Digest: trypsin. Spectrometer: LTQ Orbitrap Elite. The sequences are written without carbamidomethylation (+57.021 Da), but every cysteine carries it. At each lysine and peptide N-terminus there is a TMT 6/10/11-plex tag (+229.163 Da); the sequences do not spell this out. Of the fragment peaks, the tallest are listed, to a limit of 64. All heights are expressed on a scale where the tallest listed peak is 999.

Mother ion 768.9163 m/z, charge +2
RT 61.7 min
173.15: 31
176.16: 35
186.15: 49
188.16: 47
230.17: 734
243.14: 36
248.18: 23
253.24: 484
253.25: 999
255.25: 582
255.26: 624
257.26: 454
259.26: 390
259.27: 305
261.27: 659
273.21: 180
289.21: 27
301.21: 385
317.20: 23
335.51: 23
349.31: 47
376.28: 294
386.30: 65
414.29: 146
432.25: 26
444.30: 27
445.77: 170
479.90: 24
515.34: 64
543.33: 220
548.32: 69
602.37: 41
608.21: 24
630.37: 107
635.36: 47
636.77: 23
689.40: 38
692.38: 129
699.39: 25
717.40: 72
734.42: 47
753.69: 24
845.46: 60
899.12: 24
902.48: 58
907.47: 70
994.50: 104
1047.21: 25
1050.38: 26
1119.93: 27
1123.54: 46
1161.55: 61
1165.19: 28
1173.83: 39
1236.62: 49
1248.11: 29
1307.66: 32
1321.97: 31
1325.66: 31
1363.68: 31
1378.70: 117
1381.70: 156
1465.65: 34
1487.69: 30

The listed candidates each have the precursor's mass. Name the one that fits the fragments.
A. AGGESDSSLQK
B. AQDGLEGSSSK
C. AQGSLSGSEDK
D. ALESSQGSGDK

D = ALESSQGSGDK. Ion types: b and y; matched: 4 for A, 4 for B, 4 for C and 16 for D.

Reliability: 99%
Fragment ions:
376.28 y1
548.32 y3
635.36 y4
692.38 y5
907.47 y7
994.50 y8
1123.54 y9
1236.62 y10
301.21 b1
414.29 b2
543.33 b3
630.37 b4
717.40 b5
845.46 b6
902.48 b7
1161.55 b10
699.39 b5-H2O
273.21 a1
386.30 a2
515.34 a3
602.37 a4
689.40 a5
230.17 intact tag